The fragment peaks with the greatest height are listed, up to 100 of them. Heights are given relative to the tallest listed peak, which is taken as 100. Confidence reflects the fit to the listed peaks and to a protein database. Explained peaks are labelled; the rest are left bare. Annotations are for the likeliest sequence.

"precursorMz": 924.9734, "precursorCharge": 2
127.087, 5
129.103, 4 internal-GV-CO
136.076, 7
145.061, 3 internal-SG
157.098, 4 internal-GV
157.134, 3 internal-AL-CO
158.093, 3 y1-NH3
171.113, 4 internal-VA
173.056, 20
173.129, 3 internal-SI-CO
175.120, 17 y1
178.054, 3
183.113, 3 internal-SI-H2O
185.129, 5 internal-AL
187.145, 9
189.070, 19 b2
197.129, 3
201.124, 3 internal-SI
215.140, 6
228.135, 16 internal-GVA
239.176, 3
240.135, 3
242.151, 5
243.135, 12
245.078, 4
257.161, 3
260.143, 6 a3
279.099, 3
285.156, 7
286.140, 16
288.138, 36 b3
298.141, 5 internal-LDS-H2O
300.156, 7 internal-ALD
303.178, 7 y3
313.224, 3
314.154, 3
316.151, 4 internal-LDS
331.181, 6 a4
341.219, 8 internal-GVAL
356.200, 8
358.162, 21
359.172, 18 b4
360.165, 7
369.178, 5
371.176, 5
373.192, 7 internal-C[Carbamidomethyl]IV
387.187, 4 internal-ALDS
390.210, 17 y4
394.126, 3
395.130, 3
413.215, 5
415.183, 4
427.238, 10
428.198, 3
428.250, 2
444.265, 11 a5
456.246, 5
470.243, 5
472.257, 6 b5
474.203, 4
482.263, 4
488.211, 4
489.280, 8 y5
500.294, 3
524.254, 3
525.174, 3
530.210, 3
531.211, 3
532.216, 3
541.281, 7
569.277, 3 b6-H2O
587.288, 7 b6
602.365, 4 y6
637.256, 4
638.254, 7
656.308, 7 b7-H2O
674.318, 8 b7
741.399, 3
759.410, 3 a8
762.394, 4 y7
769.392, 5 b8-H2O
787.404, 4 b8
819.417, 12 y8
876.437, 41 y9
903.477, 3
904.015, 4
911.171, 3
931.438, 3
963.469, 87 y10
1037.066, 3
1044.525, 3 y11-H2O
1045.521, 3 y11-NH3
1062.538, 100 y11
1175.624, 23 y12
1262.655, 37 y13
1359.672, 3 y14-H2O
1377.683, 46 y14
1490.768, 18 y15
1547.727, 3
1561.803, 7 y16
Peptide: MGVALDSIVSGGC[Carbamidomethyl]IVSGAR
How sure: confident
Chemical formula: C76H133N23O26S2; Monoisotopic mass: 1847.9234 Da; Error: +4.8 ppm; Matched intensity: 71%; Backbone bonds with an ion: 16 of 18; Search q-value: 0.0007; Organism: Candidatus Nitrospira

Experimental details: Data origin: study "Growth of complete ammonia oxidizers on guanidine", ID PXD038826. Sample organism: Candidatus Nitrospira inopinata. Digestion: trypsin. How were the spectra acquired? On Q Exactive HF, using HCD.